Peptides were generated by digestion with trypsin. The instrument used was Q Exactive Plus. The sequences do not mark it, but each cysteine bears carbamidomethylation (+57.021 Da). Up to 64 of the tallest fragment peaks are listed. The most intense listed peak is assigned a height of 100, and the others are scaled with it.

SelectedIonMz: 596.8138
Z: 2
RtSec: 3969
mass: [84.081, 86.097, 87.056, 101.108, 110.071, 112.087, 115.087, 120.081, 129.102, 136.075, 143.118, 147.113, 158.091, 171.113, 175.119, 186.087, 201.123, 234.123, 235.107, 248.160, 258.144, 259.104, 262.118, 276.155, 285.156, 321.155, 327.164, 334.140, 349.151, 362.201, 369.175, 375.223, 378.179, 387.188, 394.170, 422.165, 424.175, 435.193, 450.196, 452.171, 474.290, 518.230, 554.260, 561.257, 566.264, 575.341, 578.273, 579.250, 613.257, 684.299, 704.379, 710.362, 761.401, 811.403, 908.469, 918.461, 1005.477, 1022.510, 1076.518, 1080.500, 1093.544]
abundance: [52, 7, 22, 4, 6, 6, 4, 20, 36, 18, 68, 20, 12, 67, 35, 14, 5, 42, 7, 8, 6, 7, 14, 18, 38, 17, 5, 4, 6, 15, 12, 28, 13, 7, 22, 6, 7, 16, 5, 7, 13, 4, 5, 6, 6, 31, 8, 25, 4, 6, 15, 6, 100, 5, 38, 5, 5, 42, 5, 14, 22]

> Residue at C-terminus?
Lysine (K).

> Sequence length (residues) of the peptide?
Number of residues: 11.

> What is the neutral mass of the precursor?
1191.613 Da, calculated as (m/z − 1.00728) × 2.

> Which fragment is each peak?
{"immonium K-NH3": 84.081, "immonium N": 87.056, "immonium K": 101.108, "immonium F": 120.081, "y1-H2O": 129.102, "a2": 143.118, "y1": 147.113, "AN-CO internal": 158.091, "b2": 171.113, "AN internal": 186.087, "TV internal": 201.123, "NF-CO internal": 234.123, "y2-H2O": 258.144, "NF internal": 262.118, "y2": 276.155, "b3": 285.156, "FGE internal": 334.140, "y3": 375.223, "GETV internal": 387.188, "y4": 474.290, "y5": 575.341, "y6": 704.379, "y7": 761.401, "y8": 908.469, "y9-NH3": 1005.477, "y9": 1022.510, "y10-NH3": 1076.518, "y10": 1093.544}

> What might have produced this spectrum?
VANFGETVVEK
Chance of being right: 99%

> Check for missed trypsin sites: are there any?
No site was missed.